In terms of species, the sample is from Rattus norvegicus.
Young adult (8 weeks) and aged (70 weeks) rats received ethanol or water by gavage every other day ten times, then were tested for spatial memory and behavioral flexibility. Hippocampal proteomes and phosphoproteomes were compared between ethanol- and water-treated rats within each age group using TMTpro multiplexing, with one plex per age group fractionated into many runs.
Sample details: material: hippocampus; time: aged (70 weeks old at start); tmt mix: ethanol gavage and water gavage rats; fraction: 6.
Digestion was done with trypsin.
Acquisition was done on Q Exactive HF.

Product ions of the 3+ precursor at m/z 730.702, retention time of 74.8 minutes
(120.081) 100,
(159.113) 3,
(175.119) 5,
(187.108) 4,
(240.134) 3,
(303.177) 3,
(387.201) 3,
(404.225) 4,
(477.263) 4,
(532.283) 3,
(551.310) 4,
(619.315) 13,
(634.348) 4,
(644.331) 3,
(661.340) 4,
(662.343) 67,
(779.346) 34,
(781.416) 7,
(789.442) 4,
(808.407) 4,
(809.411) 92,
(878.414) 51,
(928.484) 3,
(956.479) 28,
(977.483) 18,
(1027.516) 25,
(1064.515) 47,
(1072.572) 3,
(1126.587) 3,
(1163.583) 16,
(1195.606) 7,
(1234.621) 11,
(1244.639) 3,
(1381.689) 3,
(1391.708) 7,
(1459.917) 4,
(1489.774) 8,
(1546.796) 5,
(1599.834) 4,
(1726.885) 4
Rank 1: [TMTpro]-GDGQFFAVSVVC[Carbamidomethyl]SQTGAR
Confidence: 0.99
PTMs: a TMTpro tag on the N-terminus and carbamidomethylation on C12
Theoretical neutral mass: 2189.0860 Da
Backbone bonds with an ion: 14 of 17
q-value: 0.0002
Protein match: Elongator complex protein 1 (Elp1, Q8VHU4)
Measured neutral mass: 2189.084 Da
Order not fixed by the main ion series: G1-D2, G3-Q4, G16-A17
Fragment annotation: immonium F (120.081) | int VS-28 (159.113) | y1 (175.119) | int VS (187.108) | y3 (303.177) | y4-17 (387.201) | y4 (404.225) | b2 (477.263) | y5 (532.283) | y6 (619.315) | a4 (634.348) | b4-18 (644.331) | b4 (662.343) | y7 (779.346) | a5 (781.416) | b5 (809.411) | y8 (878.414) | a6 (928.484) | b6 (956.479) | y9 (977.483) | b7 (1027.516) | y10 (1064.515) | b8 (1126.587) | y11 (1163.583) | b9-18 (1195.606) | y12 (1234.621) | y13 (1381.689)